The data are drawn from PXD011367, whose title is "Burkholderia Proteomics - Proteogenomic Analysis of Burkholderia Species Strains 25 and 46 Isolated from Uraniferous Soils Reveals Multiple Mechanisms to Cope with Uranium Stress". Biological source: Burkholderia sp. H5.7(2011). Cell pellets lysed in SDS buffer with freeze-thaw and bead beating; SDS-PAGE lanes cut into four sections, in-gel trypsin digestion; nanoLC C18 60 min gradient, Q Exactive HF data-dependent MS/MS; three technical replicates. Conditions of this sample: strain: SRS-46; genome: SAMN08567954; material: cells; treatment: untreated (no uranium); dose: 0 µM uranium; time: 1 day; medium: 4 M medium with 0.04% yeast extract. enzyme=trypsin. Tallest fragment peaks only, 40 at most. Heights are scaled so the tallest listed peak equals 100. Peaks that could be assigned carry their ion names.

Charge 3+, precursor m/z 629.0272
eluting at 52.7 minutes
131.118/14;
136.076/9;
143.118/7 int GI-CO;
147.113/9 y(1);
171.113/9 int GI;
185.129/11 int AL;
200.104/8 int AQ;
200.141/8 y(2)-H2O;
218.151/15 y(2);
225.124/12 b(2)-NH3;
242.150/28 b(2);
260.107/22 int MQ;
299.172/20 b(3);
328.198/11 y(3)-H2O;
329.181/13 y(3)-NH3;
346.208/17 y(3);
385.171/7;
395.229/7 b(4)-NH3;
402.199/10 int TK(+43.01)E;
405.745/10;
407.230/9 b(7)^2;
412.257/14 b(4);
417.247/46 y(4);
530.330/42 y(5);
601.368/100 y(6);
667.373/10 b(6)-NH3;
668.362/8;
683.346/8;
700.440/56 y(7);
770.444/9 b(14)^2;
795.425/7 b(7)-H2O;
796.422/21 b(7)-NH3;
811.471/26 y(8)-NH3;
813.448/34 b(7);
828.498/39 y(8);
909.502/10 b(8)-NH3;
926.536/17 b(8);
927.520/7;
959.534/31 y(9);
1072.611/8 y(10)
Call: IQGITK(+43.01)EIMQVALAQAK
Confidence in the match: high, 90%
Other possibilities: n/a
Formula: C82H145N23O25S
Calculated mass: 1884.0503 Da
Error: +5.0 ppm
Matched intensity: 92%
Backbone bonds with an ion: 13 of 16
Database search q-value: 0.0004
Observed mass: 1884.060 Da